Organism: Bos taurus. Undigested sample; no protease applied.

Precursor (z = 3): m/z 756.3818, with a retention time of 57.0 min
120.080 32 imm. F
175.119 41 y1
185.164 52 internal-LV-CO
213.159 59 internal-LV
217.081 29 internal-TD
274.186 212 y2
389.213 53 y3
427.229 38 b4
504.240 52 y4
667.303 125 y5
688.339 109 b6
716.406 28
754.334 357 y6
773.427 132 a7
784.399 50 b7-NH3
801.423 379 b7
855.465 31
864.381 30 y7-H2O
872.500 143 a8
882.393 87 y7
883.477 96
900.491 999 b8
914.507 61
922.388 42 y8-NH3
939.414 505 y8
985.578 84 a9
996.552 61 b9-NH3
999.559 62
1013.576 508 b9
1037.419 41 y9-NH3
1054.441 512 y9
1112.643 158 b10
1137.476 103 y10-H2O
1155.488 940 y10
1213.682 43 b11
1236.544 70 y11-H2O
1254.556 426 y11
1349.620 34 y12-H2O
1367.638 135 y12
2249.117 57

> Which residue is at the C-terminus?
R, arginine.

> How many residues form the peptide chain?
It contains 20 residues.

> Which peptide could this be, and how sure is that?
SPNKNFLVIVTDGQSYDDVR [0.99]

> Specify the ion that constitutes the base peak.
The peak at m/z 900.491 comes from b8, that is, the first 8 residues (SPNKNFLV), charge 1+.

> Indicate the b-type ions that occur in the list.
b4, b6, b7, b8, b9, b10 and b11.

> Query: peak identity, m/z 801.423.
m/z 801.423: b7, the first 7 residues (SPNKNFL), charge 1+.

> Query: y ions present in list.
y1, y2, y3, y4, y5, y6, y7, y8, y9, y10, y11 and y12.